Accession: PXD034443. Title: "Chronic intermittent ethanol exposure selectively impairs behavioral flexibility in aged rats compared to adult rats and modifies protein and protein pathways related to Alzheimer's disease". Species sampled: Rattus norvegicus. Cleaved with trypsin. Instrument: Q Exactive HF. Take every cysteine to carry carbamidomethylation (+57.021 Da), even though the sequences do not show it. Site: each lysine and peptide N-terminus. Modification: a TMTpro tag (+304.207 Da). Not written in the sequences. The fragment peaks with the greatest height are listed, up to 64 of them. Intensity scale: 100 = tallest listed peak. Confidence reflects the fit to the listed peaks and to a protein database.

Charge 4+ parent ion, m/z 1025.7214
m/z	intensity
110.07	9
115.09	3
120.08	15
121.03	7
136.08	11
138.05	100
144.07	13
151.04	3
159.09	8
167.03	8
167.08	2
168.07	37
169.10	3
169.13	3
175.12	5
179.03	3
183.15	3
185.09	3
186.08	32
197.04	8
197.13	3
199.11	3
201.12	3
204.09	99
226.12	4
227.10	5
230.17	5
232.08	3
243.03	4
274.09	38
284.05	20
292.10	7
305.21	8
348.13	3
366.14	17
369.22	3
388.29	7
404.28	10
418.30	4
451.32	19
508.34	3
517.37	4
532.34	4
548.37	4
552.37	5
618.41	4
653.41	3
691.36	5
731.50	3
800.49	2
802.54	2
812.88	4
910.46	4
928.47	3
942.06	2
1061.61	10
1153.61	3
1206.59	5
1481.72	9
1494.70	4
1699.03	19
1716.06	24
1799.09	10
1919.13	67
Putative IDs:
1. VLTLANFTTK carrying about 2384 Da of N-glycan of unsettled composition [probable]
Explained peaks: 451.32 y(1), 552.37 y(2), 653.41 y(3), 800.49 y(4), 404.28 b(1), 517.37 b(2), 618.41 b(3), 731.50 b(4), 802.54 b(5), 138.05 ox HexNAc fragment, 144.07 ox HexNAc fragment, 168.07 ox HexNAc-2H2O, 186.08 ox HexNAc-H2O, 204.09 ox HexNAc, 274.09 ox NeuAc-H2O, 292.10 ox NeuAc, 366.14 ox HexHexNAc, 1061.61 Y2++, 1716.06 Y0, 1919.13 Y1, 120.08 immonium F, 305.21 intact tag